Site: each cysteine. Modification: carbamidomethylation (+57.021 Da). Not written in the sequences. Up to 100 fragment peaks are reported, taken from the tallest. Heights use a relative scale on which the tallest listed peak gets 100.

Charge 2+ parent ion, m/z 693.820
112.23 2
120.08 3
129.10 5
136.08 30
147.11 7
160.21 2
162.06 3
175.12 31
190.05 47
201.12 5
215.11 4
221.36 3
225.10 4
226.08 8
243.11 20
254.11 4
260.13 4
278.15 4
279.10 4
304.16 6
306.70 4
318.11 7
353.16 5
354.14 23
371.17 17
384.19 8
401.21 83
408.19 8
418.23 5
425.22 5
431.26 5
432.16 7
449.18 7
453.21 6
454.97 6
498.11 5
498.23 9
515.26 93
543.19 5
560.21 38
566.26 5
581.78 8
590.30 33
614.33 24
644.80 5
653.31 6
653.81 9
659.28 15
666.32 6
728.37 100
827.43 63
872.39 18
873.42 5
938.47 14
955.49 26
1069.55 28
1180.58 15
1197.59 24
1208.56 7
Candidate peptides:
* [Acetyl]-M[Oxidation]QNQVNVNPER (confidence 90%)
Share of listed intensity explained: 78% | Cleavages seen: 10 of 10 | Order not fixed by the main ion series: none
Ions assigned: 175.12 y1 | 304.16 y2 | 401.21 y3 | 515.26 y4 | 614.33 y5 | 728.37 y6 | 827.43 y7 | 955.49 y8 | 1069.55 y9 | 1197.59 y10 | 190.05 b1 | 318.11 b2 | 432.16 b3 | 560.21 b4 | 659.28 b5 | 872.39 b7 | 384.19 y3-17 | 498.23 y4-17 | 938.47 y8-17 | 1180.58 y10-17 | 590.30 y10-18^2+ | 254.11 b2-64 | 543.19 b4-17 | 162.06 a1 | 215.11 int(QN-28) | 243.11 int(QN) | 371.17 int(QNQ) | 425.22 int(NVNP)

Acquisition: Sample origin: Homo sapiens. The peptide ions were fragmented by HCD.